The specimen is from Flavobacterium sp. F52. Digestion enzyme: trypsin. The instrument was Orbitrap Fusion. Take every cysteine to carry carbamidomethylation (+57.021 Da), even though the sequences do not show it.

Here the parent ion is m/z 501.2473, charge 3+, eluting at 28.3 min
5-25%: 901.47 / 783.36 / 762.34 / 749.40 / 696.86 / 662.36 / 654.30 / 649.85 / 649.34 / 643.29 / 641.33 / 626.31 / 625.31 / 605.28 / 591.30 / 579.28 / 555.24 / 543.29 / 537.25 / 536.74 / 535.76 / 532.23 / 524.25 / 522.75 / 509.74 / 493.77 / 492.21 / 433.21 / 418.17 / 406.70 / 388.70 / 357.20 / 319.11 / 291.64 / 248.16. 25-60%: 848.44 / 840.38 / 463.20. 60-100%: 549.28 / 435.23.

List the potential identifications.
GM(+15.99)NVHVWLNPYR
ID confidence: firm

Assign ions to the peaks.
435.23 (y3) | 549.28 (y4) | 662.36 (y5) | 848.44 (y6) | 649.34 (y10^2) | 319.11 (b3) | 418.17 (b4) | 555.24 (b5) | 654.30 (b6) | 840.38 (b7) | 626.31 (a6)

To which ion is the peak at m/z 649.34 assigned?
m/z 649.34 is y10^2: the last 10 residues (NVHVWLNPYR), charge 2+.

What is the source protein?
Uncharacterized lipoprotein YddW, UPF0748 family (SAMN02927916_2817, A0ABY0LU83, Flavobacterium anhuiense), residues 117 to 128 (shared; other genes: 2).

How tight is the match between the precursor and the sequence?
Calculated m/z 501.2505 implies an error of -6.3 ppm.

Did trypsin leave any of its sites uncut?
None.